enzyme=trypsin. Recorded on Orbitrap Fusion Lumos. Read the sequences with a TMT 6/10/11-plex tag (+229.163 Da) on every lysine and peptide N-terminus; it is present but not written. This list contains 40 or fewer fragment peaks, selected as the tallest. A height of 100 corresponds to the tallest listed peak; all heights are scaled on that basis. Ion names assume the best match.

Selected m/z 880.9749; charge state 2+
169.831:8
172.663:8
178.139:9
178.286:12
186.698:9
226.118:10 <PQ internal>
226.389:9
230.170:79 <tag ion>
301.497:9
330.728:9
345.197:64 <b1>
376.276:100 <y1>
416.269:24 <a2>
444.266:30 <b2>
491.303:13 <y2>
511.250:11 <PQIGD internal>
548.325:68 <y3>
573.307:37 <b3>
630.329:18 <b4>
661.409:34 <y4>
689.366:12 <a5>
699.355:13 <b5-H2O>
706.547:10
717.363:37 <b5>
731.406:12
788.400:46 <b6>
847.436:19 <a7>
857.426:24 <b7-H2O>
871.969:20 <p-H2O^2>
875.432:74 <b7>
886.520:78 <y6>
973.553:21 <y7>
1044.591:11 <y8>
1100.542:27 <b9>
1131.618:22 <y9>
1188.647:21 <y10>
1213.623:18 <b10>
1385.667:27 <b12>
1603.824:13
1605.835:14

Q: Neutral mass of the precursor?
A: 1759.935 Da. Working: subtract the proton mass 1.00728 from the m/z, then multiply by 2.

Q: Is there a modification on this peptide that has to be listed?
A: Nope.

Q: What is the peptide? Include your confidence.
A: DVEGSASPQIGDK 0.99

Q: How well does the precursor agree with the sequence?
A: Error -0.3 ppm vs. calculated m/z 880.9752.

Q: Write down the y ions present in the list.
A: y1, y2, y3, y4, y6, y7, y8, y9 and y10.